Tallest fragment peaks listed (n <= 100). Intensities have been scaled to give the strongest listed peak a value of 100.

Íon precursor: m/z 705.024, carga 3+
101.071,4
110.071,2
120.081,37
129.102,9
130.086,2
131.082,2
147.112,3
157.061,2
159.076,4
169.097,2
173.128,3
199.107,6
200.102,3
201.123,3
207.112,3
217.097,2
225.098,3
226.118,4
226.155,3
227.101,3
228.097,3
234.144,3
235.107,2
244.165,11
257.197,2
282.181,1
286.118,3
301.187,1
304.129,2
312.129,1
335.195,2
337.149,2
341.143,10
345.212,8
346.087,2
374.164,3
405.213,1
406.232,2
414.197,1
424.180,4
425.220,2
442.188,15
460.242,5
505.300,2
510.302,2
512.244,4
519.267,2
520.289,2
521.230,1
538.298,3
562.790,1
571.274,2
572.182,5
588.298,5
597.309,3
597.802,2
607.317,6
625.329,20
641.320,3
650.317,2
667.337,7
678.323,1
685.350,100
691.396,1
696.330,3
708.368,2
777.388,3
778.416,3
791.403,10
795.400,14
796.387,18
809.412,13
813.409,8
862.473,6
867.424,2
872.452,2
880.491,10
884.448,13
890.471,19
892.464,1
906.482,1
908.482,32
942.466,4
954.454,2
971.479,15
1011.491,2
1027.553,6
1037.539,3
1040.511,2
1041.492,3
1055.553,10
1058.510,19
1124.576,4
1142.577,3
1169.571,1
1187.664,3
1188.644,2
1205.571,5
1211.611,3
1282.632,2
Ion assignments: 101.071 [imm(Q)]; 110.071 [imm(H)]; 120.081 [imm(F)]; 129.102 [y1-H2O+]; 130.086 [y1-NH3+]; 131.082 [internal SA-CO]; 147.112 [y1+]; 159.076 [internal SA]; 173.128 [a2+]; 199.107 [internal TP]; 200.102 [internal AQ]; 201.123 [b2+]; 207.112 [internal FS-CO]; 217.097 [internal FS-H2O]; 225.098 [internal SH]; 226.118 [internal QP]; 226.155 [y2-H2O+]; 235.107 [internal FS]; 244.165 [y2+]; 312.129 [internal SHS]; 341.143 [internal PQD]; 345.212 [y3+]; 374.164 [internal SSAQ]; 405.213 [b8++]; 460.242 [y4+]; 510.302 [a5+]; 520.289 [b5-H2O+]; 538.298 [b5+]; 562.790 [b11-H2O++]; 571.274 [y5-NH3+]; 588.298 [y5+]; 607.317 [b6-H2O+]; 625.329 [b6+]; 667.337 [y6-H2O+]; 685.350 [y6+]; 791.403 [b8-H2O+]; 795.400 [y7-H2O+]; 796.387 [y7-NH3+]; 809.412 [b8+]; 813.409 [y7+]; 867.424 [y8-NH3+]; 880.491 [a9+]; 884.448 [y8+]; 890.471 [b9-H2O+]; 908.482 [b9+]; 954.454 [y9-NH3+]; 971.479 [y9+]; 1027.553 [a10+]; 1037.539 [b10-H2O+]; 1041.492 [y10-NH3+]; 1055.553 [b10+]; 1058.510 [y10+]; 1124.576 [b11-H2O+]; 1142.577 [b11+]; 1205.571 [y11+]; 1211.611 [b12-H2O+]; 1282.632 [b13-H2O+]
Shortlist:
1. LSLSHSPSVFSSAQPQDTPK, 99%
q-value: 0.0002 | Measured neutral mass: 2112.050 Da | Order taken from the database: L1-S2, L3-H5, P7-S8

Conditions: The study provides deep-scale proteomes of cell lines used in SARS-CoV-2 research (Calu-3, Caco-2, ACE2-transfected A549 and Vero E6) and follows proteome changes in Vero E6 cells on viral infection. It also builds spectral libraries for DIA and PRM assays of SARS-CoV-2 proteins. Digestion of the proteins employed trypsin. MS used: Orbitrap Fusion Lumos.